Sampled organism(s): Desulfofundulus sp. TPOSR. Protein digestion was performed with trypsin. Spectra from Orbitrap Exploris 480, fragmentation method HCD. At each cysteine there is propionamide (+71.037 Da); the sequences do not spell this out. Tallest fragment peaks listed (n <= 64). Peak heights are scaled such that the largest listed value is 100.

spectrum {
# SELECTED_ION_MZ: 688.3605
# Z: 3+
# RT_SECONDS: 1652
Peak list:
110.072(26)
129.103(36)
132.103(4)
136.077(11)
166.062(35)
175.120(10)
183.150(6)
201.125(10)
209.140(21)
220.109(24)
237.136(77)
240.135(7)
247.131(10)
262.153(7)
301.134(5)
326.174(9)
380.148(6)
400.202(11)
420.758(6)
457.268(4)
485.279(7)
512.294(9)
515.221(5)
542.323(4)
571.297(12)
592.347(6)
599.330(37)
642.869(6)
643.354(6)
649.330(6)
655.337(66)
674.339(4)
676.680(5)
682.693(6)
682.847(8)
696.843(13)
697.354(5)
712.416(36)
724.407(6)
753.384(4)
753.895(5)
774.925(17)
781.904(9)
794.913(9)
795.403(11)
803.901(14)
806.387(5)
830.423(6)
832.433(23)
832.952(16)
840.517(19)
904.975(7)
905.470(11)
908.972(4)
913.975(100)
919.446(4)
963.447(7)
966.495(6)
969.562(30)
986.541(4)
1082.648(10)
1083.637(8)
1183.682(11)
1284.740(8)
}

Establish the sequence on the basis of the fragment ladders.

With m/z 688.3605 and charge 3+, the precursor has a neutral mass of 2062.060 Da.

y ions in order from the C-terminus, measured from water plus a proton (19.018):
y1 175.120: +156.102 = R
y2 262.153: +87.033 = S
y4 512.294: +250.141 = perhaps H + L/I (order unknown)
y5 599.330: +87.036 = S
y6 712.416: +113.086 = L/I
y7 840.517: +128.101 = K
y8 969.562: +129.045 = E
y9 1082.648: +113.086 = L/I
y10 1183.682: +101.034 = T
y11 1284.740: +101.058 = T
Last y ion to whole peptide (MH+): 778.33 = a stretch of undetermined residues

b ladder (N-terminus first), start = proton (1.007):
b2 237.136: +236.129 = perhaps H + V (order unknown)
b3 400.202: +163.066 = Y
b4 515.221: +115.019 = D

Across the two ladders, b 515.221 to the complement of y 1284.740: 264.11 = perhaps T + Y (order unknown)

Together the steps give [236.129 Da]YD[264.11 Da]TTLEKLS[250.141 Da]SR, with each open stretch written as its mass. Read L as L or I.

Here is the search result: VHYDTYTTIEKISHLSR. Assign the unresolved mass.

236.129: VH, 236.127 by calculation
264.11: TY, 264.111 by calculation
250.141: HL, 250.143 by calculation
The peptide's calculated mass is 2062.048 Da.

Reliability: 99%
Marked peaks: 913.975 is y15^2, 237.136 is b2, 655.337 is y16^3, 599.330 is y5, 712.416 is y6, 969.562 is y8, 110.072 is imm. H, 832.433 is y14^2, 209.140 is a2, 840.517 is y7, 774.925 is y13^2, 1183.682 is y10, 905.470 is y15-NH3^2, 400.202 is b3, 136.077 is imm. Y, 175.120 is y1, 201.125 is IS internal, 1082.648 is y9, 512.294 is y4, 1284.740 is y11, 485.279 is y8^2, 904.975 is y15-H2O^2, 262.153 is y2, 592.347 is y10^2, 380.148 is YDT internal, 724.407 is y12^2, 420.758 is y7^2, 642.869 is y11^2, 682.693 is p-NH3^3, 301.134 is HY internal, 515.221 is b4